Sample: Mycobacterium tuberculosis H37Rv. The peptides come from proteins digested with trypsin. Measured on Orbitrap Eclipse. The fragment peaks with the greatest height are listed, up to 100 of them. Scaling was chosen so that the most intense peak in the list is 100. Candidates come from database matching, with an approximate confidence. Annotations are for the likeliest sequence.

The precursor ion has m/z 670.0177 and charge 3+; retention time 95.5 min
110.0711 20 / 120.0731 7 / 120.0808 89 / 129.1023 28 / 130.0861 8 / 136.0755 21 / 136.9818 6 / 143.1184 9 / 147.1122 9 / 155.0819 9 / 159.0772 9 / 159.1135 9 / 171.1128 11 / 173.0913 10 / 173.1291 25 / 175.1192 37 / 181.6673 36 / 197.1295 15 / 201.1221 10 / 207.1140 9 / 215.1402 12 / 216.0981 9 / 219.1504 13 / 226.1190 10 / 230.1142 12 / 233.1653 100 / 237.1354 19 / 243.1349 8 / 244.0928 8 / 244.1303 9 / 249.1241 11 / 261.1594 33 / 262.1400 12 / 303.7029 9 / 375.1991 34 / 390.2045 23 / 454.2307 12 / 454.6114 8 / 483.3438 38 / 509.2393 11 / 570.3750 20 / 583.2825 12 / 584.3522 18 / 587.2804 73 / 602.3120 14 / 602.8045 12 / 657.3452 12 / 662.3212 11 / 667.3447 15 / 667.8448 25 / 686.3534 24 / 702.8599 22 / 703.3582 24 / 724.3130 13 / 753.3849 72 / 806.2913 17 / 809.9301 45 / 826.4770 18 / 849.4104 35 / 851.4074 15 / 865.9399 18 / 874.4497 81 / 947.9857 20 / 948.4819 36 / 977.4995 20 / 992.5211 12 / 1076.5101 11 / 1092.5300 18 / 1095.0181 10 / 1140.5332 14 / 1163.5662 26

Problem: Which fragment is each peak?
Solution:
| m/z | ion |
|---|---|
| 175.1192 | y1 |
| 375.1991 | y3 |
| 587.2804 | y5 |
| 686.3534 | y6 |
| 849.4104 | y7 |
| 977.4995 | y8 |
| 1092.5300 | y9 |
| 1163.5662 | y10 |
| 667.3447 | y12(2+) |
| 702.8599 | y13(2+) |
| 753.3849 | y14(2+) |
| 809.9301 | y15(2+) |
| 874.4497 | y16(2+) |
| 947.9857 | y17(2+) |
| 261.1594 | b2 |
| 390.2045 | b3 |
| 865.9399 | y16-NH3(2+) |
| 233.1653 | a2 |
| 143.1184 | int. GL-CO |
| 155.0819 | int. TA-H2O |
| 171.1128 | int. GL |
| 173.0913 | int. TA |
| 197.1295 | int. VP |
| 215.1402 | int. IT |
| 230.1142 | int. TAG |
| 243.1349 | int. EI |
| 244.1303 | int. DK |
| 120.0808 | immonium F |
| 136.0755 | immonium Y |
| 703.3582 | y13(2+) M+1 |
| 948.4819 | y17(2+) M+1 |

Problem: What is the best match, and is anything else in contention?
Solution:
1) LFEITAGLADKYVPDAER	firm

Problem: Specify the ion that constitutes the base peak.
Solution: Peak at m/z 233.1653, assigned a2: the first 2 residues (LF), charge 1+, minus CO.

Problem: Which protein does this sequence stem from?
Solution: Probable conserved membrane protein (Rv3888c, O05456), residues 321 to 338.

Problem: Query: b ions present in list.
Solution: b2 and b3.